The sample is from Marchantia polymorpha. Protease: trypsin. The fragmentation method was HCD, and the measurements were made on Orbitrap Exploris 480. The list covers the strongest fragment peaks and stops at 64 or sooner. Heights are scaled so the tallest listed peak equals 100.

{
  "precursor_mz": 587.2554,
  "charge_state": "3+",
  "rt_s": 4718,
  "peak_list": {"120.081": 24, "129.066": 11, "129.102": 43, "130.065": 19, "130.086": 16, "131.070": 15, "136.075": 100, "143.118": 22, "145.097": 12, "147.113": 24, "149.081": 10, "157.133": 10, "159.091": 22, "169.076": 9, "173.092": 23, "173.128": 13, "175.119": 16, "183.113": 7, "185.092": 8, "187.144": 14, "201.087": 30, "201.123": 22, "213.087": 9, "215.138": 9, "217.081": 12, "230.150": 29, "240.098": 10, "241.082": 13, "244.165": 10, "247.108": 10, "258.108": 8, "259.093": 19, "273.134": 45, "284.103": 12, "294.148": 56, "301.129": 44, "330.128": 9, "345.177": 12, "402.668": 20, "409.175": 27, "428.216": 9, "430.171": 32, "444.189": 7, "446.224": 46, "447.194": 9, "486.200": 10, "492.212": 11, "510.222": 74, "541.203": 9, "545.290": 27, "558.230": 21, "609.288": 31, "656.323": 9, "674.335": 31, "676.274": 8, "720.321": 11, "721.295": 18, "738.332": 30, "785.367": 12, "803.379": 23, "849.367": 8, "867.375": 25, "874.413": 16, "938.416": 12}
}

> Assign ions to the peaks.
y1 +K = 147.11 | y2 +M(ox) = 294.15 | y3 +D = 409.18 | y4 +T = 510.22 | y5 +V = 609.29 | y6 +E = 738.33 | y7 +E = 867.38 | y8 +A = 938.42 | b2 +NW = 301.13 | b3 +E = 430.17 | b4 +Q = 558.23 | b5 +Y = 721.30 | y1-18 = 129.10 | y1-17 = 130.09 | y2-64 = 230.15 | y3-64 = 345.18 | y4-64 = 446.22 | y4-18 = 492.21 | y5-64 = 545.29 | y6-64 = 674.34 | y6-18 = 720.32 | y7-64 = 803.38 | y7-18 = 849.37 | y8-64 = 874.41 | b2-17 = 284.10 | b4-17 = 541.20 | a2 = 273.13 | int(TA-28) = 145.10 | int(TA) = 173.09 | int(VT-28) = 173.13 | int(VT-18) = 183.11 | int(AE) = 201.09 | int(VT) = 201.12 | int(TD) = 217.08 | int(EQ-18) = 240.10 | int(EE-18) = 241.08 | int(EQ) = 258.11 | int(EE) = 259.09 | int(AEE) = 330.13 | int(WEQ) = 444.19 | imm Y = 136.08 | imm W = 159.09

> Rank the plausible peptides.
NWEQYTAEEVTDM(ox)K (confident, 99%)

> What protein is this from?
Phospholipase D (AXG93_492s1150, A0A176W3I9), residues 837 to 850.

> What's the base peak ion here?
The annotation at m/z 136.075 is imm Y, which stands for the immonium ion of tyrosine.

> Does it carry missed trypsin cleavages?
Zero missed sites.

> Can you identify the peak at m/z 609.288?
The ion y5 accounts for m/z 609.288: the last 5 residues (VTDMK), charge 1+.